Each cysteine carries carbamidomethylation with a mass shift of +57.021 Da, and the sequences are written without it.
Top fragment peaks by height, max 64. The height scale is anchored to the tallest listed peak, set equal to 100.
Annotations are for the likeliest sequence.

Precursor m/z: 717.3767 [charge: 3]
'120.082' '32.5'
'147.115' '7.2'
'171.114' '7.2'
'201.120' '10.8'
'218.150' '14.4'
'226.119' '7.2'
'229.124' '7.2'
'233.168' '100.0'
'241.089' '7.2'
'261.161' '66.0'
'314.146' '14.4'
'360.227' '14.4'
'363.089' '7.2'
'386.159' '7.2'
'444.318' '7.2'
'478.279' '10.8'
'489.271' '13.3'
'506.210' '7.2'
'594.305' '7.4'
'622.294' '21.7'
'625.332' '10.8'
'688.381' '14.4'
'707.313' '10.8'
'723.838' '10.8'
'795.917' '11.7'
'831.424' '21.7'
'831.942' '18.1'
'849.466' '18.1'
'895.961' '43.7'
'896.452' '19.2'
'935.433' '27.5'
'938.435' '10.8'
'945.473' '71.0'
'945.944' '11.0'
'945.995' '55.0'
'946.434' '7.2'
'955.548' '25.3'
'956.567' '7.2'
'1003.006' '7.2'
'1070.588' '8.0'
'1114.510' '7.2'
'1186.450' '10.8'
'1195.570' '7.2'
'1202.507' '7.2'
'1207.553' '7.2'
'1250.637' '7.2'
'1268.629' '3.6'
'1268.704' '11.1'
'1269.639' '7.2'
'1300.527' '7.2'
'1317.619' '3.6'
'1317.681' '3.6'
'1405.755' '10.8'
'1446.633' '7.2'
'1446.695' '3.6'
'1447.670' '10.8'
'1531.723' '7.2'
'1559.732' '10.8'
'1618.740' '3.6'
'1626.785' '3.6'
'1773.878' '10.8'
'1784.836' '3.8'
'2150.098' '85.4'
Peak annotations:
120.082: imm(F)
147.115: y1
171.114: VA internal
201.120: y2-NH3
218.150: y2
233.168: a2
261.161: b2
360.227: b3
444.318: y4
478.279: y9(2+)
489.271: b4
688.381: y6
795.917: y15(2+)
831.424: y16(2+)
895.961: y17(2+)
945.473: y18(2+)
955.548: y9
1070.588: y10
1195.570: b11
1405.755: y13
1559.732: b15-H2O
1773.878: y17-NH3
Best candidate: FIVEAANHPTDPVADEILAK
Certainty: firm, 99%
Alternative assignments: none close
PTMs: none
Molecular formula: C97H152N24O31
Precursor mass error: +1.3 ppm
Order taken from the database: F1-I2, A6-N7, H8-T10, P12-A14, D15-E16

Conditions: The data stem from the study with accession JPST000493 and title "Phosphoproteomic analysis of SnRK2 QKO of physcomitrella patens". Proteolysis: trypsin. Instrument = TripleTOF 5600.